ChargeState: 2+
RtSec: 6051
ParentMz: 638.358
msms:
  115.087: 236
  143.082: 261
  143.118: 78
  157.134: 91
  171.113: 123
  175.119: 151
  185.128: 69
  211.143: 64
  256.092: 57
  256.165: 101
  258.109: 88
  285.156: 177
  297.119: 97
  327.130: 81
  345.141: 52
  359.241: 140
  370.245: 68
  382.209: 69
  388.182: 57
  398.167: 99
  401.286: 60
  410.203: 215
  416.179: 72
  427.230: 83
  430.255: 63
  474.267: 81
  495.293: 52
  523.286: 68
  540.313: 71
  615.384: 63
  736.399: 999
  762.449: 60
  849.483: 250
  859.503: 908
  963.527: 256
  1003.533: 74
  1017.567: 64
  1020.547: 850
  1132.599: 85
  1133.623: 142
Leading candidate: AAIGNIVYDALR - almost certain, 99%
Calculated monoisotopic mass: 1274.6983 Da
Matched intensity: 67%
Bonds covered: 8 of 11
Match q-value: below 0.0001
Neutral mass: 1274.701 Da
Interpreted peaks:
115.087,a_2
143.082,b_2
143.118,IG-28 internal
157.134,AI-28 internal
171.113,IG internal
175.119,y_1
185.128,AI internal
256.165,b_3
285.156,IGN internal
359.241,y_3
410.203,b_5-17
427.230,b_5
474.267,y_4
523.286,b_6-17
540.313,b_6
736.399,y_6
849.483,y_7
963.527,y_8
1020.547,y_9
1133.623,y_10
Probable second peptide in the scan: AADGTPFVDIIR (2+), giving b_3 258.109, y_3 401.286, b_5 416.179, y_5 615.384, y_6 762.449, y_7 859.503, y_9 1017.567, y_10 1132.599

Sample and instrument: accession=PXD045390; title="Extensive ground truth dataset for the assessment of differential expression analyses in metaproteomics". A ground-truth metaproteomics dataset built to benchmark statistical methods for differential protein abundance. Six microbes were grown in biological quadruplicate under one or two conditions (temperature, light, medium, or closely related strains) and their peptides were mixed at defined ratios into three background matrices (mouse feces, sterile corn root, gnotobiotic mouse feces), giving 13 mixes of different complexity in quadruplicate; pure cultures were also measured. The protease here was trypsin. Precursors were fragmented using HCD; instrument: Orbitrap Exploris 480.